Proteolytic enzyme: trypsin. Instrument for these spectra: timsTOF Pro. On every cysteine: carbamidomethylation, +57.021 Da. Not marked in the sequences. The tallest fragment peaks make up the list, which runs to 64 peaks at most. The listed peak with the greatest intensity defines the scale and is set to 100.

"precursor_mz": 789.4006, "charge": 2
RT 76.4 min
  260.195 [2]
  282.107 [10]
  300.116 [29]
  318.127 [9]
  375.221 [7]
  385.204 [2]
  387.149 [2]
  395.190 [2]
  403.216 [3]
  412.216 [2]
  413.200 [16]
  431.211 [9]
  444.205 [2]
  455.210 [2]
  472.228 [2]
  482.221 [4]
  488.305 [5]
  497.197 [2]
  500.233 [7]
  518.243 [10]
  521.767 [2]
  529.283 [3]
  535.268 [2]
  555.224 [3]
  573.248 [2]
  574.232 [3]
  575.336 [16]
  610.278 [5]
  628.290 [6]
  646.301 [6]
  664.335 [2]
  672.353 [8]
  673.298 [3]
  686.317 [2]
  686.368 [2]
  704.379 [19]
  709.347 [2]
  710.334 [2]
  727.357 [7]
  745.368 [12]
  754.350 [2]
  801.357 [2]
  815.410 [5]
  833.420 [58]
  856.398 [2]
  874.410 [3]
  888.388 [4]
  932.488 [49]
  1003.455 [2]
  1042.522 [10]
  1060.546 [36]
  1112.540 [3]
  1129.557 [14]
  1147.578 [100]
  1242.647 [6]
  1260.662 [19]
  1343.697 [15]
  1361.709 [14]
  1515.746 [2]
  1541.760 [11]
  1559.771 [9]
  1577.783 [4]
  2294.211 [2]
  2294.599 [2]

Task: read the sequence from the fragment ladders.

Taking the precursor at m/z 789.4006 with its charge of 2+, we get a neutral mass of 1576.787 Da.

Start at 19.018 (water plus a proton) and follow the y series from the C-terminus:
y2 260.195: +241.177 = a mass that would fit K + L/I
y3 375.221: +115.026 = D
y4 488.305: +113.084 = L/I
y5 575.336: +87.031 = S
y6 704.379: +129.043 = E
y7 833.420: +129.041 = E
y8 932.488: +99.068 = V
y9 1060.546: +128.058 = Q
y10 1147.578: +87.032 = S
y11 1260.662: +113.084 = L/I
y12 1361.709: +101.047 = T
The gap from the last y ion to the whole peptide (MH+) is 216.08, which corresponds to a mass that would fit D + T, or E + S

Beginning at a proton (1.007), read the b ions from the N-terminus:
b 318.127: +317.120 = a mass that would fit M + W
b 431.211: +113.084 = L/I
b 518.243: +87.032 = S
b 646.301: +128.058 = Q
b 745.368: +99.067 = V
b 874.410: +129.042 = E
b 1003.455: +129.045 = E

That gives <216.08>TLSQVEESLD<241.177>; these steps do not settle the rest. L is written for L/I.

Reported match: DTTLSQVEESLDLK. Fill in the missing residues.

The gap of 216.08 is DT, calculated 216.075.
The gap of 241.177 is LK, calculated 241.179.
The whole peptide comes to 1576.783 Da, against 1576.787 measured.

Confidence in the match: near certain, 99%
Matched peaks: 260.195 = y2+; 300.116 = b3-H2O+; 318.127 = b3+; 375.221 = y3+; 403.216 = a4+; 413.200 = b4-H2O+; 431.211 = b4+; 444.205 = internal SQVE; 488.305 = y4+; 500.233 = b5-H2O+; 518.243 = b5+; 521.767 = y9-H2O++; 575.336 = y5+; 628.290 = b6-H2O+; 646.301 = b6+; 672.353 = y12-H2O++; 686.368 = y6-H2O+; 704.379 = y6+; 727.357 = b7-H2O+; 745.368 = b7+; 815.410 = y7-H2O+; 833.420 = y7+; 856.398 = b8-H2O+; 874.410 = b8+; 932.488 = y8+; 1003.455 = b9+; 1060.546 = y9+; 1129.557 = y10-H2O+; 1147.578 = y10+; 1242.647 = y11-H2O+; 1260.662 = y11+; 1343.697 = y12-H2O+; 1361.709 = y12+; 1577.783 = precursor+